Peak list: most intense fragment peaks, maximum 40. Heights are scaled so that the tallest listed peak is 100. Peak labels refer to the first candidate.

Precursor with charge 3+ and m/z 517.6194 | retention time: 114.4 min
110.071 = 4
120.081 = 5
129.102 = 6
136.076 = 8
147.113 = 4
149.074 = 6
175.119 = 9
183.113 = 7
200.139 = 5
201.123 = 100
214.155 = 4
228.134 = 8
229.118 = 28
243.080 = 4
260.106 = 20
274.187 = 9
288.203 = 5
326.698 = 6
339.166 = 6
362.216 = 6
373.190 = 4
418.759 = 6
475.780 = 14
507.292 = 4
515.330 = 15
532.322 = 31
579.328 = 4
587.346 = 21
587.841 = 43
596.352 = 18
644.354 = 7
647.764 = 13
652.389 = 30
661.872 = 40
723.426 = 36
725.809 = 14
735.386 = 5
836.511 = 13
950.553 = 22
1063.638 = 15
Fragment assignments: 175.12 y1 | 288.20 y2 | 515.33 y4 | 652.39 y5 | 326.70 y5²⁺ | 723.43 y6 | 362.22 y6²⁺ | 836.51 y7 | 418.76 y7²⁺ | 950.55 y8 | 475.78 y8²⁺ | 1063.64 y9 | 532.32 y9²⁺ | 596.35 y10²⁺ | 661.87 y11²⁺ | 229.12 b2 | 587.84 y10-NH3²⁺ | 201.12 a2 | 200.14 int. LN-CO | 228.13 int. LN | 260.11 int. MQ | 373.19 int. LMQ | 110.07 immonium H
ID: N[+0.9840]LMQLNLAHNILR
Confidence: very strong
Next best: none in contention
Mods: deamidation on N1; Formula: C67H115N21O19S; Theoretical neutral mass: 1549.8399 Da; Precursor mass error: -2.3 ppm; Explained intensity: 79%; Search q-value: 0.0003; Protein's organism: Homo sapiens

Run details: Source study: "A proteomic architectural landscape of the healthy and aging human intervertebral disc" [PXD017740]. The sample comes from Homo sapiens. Sample conditions: material: intervertebral disc; extract: 4M guanidine hydrochloride extract, tryptic peptides; fraction: high pH reversed-phase fraction 2. Digestion protease: trypsin. These are HCD spectra acquired on Orbitrap Fusion Lumos.